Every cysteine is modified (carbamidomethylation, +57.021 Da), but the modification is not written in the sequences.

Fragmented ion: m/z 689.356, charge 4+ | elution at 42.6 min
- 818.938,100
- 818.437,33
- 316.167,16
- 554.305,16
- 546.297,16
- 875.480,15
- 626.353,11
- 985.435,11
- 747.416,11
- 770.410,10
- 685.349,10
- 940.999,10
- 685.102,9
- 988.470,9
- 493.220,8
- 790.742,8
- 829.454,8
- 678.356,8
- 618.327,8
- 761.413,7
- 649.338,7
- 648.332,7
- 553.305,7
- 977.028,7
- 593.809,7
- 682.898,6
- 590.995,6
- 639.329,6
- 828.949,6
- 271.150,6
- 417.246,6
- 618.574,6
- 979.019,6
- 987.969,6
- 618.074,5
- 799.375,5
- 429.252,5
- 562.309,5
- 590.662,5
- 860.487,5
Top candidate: N[Deamidated]GLVHNYADLYELKVEDILHLER (moderate); else NGLVHN[Deamidated]YADLYELKVEDILHLER (very low)
Too few site-determining ions to place the modification firmly.
Neutral mass: 2753.395 Da
Fragment assignments for the first candidate: y3 = 417.25, y4 = 554.31, y9^2 = 562.31, y10^2 = 626.35, y11^2 = 682.90, y12^2 = 747.42, y13^2 = 828.95, y14^3 = 590.66, y19^3 = 790.74, y20^4 = 618.07, b7 = 799.38, b9 = 985.44, b9^2 = 493.22, b17^2 = 987.97, y9-H2O^2 = 553.31, p-NH3^4 = 685.10, y14^3 M+1 = 591.00, y20^4 M+1 = 618.33, y20^4 M+2 = 618.57, p-NH3^4 M+1 = 685.35, y13^2 M+1 = 829.45, b17^2 M+1 = 988.47

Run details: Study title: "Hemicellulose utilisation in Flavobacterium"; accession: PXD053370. Source organism: Flavobacterium sp. F52. Whole-cell proteomics of Flavobacterium strains grown on xyloglucan versus glucose as sole carbon source to identify the machinery for xyloglucan utilisation. Triplicate cultures were compared by label-free quantification, revealing an induced polysaccharide utilisation locus (XyGUL). Digestion was done with trypsin. Acquired on Orbitrap Fusion.